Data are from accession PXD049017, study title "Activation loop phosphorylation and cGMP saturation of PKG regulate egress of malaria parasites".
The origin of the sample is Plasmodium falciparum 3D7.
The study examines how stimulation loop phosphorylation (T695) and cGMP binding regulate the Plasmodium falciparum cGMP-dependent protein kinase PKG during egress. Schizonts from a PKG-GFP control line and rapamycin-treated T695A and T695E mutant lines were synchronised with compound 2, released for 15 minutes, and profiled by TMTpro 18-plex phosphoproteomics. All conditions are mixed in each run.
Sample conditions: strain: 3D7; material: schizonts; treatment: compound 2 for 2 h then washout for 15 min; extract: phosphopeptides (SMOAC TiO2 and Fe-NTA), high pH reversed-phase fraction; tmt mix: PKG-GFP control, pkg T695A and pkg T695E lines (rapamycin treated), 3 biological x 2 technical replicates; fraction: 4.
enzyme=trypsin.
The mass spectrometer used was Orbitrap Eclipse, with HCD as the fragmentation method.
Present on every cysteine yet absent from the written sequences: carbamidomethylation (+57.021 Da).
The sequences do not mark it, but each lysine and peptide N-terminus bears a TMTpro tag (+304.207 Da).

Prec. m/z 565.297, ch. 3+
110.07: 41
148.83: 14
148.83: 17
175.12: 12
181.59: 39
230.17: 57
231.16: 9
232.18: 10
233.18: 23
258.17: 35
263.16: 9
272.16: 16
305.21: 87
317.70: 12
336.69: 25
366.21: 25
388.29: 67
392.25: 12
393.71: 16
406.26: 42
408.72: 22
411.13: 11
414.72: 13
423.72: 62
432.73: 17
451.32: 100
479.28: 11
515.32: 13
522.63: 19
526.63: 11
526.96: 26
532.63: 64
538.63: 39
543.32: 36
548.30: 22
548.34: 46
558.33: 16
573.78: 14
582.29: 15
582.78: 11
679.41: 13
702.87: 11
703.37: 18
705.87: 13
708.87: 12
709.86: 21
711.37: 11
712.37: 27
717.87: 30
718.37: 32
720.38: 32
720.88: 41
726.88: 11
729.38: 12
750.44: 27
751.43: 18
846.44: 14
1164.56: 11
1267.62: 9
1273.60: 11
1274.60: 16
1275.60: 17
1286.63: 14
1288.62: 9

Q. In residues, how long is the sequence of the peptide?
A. Its length is 9 residues.

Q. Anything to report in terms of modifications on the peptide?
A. No, none.

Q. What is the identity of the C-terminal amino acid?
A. Residue: lysine (K).

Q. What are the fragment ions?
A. y1 +K at 451.32, y3 +NN at 679.41, y8 at 1288.62, b1 +T at 406.26, b2 +H at 543.32, b2++ at 272.16, b3++ +E at 336.69, b4++ +N at 393.71, y2-NH3 at 548.34, b2-H2O++ at 263.16, a2 at 515.32, immonium H at 110.07, intact tag at 305.21

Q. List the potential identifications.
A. THENNDNNK 99%

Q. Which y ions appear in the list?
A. y1, y3 and y8.

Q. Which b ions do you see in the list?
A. b1, b2, b3 and b4.

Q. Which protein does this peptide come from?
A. Protein CINCH (PF3D7_0407800, Q9U0K8), residues 1569 to 1577.